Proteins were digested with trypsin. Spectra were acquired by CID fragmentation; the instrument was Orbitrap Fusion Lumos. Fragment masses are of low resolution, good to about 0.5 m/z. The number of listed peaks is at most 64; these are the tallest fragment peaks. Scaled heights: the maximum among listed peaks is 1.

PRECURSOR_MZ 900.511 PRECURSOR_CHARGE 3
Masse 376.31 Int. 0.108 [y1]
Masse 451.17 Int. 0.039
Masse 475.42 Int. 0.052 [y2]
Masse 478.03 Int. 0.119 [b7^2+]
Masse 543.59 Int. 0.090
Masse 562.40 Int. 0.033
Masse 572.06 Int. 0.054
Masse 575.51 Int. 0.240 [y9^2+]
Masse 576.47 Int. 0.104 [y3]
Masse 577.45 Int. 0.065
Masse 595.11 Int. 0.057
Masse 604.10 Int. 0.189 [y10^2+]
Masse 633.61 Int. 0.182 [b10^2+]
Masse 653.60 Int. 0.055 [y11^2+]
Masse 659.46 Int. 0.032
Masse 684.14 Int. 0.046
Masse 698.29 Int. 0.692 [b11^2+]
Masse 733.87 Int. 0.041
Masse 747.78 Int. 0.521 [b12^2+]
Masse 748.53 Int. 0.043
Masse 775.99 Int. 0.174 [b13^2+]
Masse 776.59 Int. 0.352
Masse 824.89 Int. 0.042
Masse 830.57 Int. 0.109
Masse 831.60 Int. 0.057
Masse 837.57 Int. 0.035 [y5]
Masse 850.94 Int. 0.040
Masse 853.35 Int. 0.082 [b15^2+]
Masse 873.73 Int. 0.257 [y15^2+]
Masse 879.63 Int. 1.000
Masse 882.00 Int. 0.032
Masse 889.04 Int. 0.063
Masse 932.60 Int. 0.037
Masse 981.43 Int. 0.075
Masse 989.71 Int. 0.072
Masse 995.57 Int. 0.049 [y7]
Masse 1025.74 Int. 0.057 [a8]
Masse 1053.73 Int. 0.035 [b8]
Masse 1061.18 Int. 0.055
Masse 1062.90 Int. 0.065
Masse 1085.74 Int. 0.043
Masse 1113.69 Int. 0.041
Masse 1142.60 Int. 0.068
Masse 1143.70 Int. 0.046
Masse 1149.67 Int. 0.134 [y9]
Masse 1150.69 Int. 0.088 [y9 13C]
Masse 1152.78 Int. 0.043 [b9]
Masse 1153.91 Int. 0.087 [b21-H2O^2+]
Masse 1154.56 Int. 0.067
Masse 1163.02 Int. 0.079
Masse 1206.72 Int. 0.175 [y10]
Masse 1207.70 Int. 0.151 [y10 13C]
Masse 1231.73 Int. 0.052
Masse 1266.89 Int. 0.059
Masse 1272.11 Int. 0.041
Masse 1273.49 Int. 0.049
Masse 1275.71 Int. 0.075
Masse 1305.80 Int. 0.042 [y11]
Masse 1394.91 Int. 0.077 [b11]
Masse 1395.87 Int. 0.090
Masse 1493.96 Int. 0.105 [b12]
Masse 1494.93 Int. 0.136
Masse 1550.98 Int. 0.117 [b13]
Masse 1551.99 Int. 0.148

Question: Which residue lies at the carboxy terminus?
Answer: The residue is lysine (K).

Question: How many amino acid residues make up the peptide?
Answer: Residues: 22.

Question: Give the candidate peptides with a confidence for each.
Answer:
1. [TMT6plex]-AALRPTDVVLEVGPGTGNM[Oxidation]TVK[TMT6plex]	99%

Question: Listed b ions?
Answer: b7, b8, b9, b10, b11, b12, b13 and b15.